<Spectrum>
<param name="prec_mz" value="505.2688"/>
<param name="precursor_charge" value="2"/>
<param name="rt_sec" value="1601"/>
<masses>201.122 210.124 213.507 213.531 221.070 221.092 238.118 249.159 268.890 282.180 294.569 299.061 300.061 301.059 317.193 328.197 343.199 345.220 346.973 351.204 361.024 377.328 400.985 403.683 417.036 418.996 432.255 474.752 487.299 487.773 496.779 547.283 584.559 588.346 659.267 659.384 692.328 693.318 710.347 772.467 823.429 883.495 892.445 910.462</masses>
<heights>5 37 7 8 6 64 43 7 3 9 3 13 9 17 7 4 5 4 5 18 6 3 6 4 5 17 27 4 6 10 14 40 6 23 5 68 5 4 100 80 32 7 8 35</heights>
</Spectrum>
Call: VSIYDSK[+42.0106]R - confident, 99%
Modified residues: acetylation on K7; Formula: C44H72N12O15; Monoisotopic mass: 1008.5240 Da; Precursor error: -1.0 ppm; Share of listed intensity explained: 33%; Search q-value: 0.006; From protein: Double-stranded RNA-specific adenosine deaminase (ADAR, P55265); Measured neutral mass: 1008.523 Da
Annotation:
b3-H2O	282.180
y2-NH3	328.197
y2	345.220
y3	432.255
y4	547.283
y5-NH3	693.318
y5	710.347
y6	823.429
y7-H2O	892.445
y7	910.462

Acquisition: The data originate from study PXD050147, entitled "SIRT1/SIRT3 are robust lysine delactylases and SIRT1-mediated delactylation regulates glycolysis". In terms of species, the sample is from Homo sapiens. Experimental condition: strain: HepG2; material: cells; health: hepatoblastoma; genotype: wild type; extract: lysine acetylation peptide enrichment (pan anti-Kac). The enzyme used for digestion was trypsin. Which instrument and fragmentation? Q Exactive HF and HCD.